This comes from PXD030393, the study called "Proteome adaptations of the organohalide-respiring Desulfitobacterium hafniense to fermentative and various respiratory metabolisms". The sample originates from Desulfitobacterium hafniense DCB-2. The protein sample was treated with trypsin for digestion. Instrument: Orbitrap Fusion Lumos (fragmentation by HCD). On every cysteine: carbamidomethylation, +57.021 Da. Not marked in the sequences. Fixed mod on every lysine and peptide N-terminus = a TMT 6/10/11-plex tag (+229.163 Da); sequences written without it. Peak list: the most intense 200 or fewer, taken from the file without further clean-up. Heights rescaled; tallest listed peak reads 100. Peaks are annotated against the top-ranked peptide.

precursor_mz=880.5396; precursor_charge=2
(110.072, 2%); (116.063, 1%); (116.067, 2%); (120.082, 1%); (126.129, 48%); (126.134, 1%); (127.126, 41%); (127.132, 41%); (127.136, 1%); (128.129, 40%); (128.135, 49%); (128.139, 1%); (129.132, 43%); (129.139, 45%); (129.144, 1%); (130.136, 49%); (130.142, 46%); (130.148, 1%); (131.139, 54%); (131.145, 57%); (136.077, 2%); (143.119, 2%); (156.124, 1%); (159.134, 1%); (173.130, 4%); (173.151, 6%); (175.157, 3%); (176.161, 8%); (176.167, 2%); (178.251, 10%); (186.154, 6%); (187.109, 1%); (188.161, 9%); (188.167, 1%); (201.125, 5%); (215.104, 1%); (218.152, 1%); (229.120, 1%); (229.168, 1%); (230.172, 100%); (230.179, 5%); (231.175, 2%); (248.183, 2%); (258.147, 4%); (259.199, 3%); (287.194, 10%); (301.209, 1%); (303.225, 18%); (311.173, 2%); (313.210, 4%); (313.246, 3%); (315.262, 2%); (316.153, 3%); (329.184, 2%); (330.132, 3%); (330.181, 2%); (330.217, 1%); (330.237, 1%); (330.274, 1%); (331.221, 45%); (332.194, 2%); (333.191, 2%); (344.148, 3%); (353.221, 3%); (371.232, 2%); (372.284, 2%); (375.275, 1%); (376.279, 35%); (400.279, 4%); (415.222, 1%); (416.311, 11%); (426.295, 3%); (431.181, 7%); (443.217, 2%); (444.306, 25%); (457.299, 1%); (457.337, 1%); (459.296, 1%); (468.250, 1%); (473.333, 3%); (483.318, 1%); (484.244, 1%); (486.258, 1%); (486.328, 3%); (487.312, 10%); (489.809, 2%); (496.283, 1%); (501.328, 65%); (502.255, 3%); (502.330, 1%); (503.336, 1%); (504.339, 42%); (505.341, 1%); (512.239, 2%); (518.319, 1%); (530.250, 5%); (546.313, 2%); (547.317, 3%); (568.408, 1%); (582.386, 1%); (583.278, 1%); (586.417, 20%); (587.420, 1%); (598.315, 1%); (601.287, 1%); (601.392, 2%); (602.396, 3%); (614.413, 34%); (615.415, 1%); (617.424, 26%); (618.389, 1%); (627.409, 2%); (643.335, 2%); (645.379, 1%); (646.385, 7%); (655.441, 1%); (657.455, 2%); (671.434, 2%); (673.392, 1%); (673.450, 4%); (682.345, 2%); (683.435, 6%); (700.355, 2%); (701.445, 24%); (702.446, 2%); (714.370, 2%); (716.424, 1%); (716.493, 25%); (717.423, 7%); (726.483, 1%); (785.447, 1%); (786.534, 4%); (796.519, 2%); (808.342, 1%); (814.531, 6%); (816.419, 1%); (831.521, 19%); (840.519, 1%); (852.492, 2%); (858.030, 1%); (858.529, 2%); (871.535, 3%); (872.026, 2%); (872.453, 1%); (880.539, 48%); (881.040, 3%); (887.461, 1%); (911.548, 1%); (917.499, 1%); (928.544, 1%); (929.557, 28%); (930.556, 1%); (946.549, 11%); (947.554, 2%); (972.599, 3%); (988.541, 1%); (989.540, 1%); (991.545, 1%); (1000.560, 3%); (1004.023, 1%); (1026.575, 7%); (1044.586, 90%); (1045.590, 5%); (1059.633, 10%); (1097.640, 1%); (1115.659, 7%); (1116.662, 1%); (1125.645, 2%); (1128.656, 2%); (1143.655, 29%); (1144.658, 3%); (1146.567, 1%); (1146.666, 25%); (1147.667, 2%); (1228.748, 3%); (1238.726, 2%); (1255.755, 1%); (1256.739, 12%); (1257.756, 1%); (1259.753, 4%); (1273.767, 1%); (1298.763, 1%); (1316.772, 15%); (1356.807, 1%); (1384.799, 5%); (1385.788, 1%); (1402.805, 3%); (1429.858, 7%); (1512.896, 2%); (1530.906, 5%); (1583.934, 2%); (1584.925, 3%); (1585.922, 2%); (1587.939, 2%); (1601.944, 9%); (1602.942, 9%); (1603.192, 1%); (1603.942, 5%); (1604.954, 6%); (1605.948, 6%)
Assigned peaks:
ion	m/z
y1	376.28
y2	504.34
y3	617.42
y4	716.49
y5	831.52
y6	946.55
y7	1059.63
y8	1146.67
y9	1259.75
y10	1316.77
y11	1429.86
b1	331.22
b2	444.31
b3	501.33
b4	614.41
b5	701.45
b6	814.53
b7	929.56
b8	1044.59
b9	1143.66
b10	1256.74
b11	1384.80
y2-H2O	486.33
y2-NH3	487.31
y6-H2O	928.54
y8-H2O	1128.66
y10-H2O	1298.76
b2-H2O	426.30
b3-H2O	483.32
b5-H2O	683.44
b6-H2O	796.52
b7-H2O	911.55
b8-H2O	1026.58
b9-H2O	1125.65
b10-H2O	1238.73
a1	303.23
a2	416.31
a3	473.33
a4	586.42
a5	673.45
a6	786.53
a9	1115.66
a10	1228.75
a11	1356.81
precursor-H2O^2	871.54
precursor-NH3^2	872.03
precursor^2	880.54
int(IS-CO)	173.13
int(DV-CO)	187.11
int(IS)	201.13
int(DV)	215.10
int(LD)	229.12
int(GIS)	258.15
int(SLD)	316.15
int(DDV)	330.13
int(LDD)	344.15
int(LGIS)	371.23
int(SLDD)	431.18
int(LDDV)	443.22
intact tag	230.17
tag reporter	126.13
tag reporter	126.13
tag reporter	127.13
tag reporter	127.13
tag reporter	127.14
tag reporter	128.13
tag reporter	128.14
tag reporter	128.14
tag reporter	129.13
tag reporter	129.14
tag reporter	129.14
tag reporter	130.14
tag reporter	130.14
tag reporter	130.15
tag reporter	131.14
tag reporter	131.15
intact tag isotope	231.18
b3 isotope	502.33
y2 isotope	505.34
a4 isotope	587.42
b4 isotope	615.42
b5 isotope	702.45
precursor^2 isotope	881.04
b7 isotope	930.56
y6 isotope	947.55
b8 isotope	1045.59
a9 isotope	1116.66
b9 isotope	1144.66
y8 isotope	1147.67
Peptide matches:
  TLGISLDDVIQK	99%
Modifications: only the fixed ones | Calculated monoisotopic mass: 1759.0497 Da | Precursor error: +8.5 ppm | Share of listed intensity explained: 84% | Protein match: DUF1573 domain-containing protein (Dhaf_0391, B8G1T5) | Location: 105-116 | Protein's organism: Desulfitobacterium hafniense | Observed mass: 1759.065 Da | Stretches of unproven order: none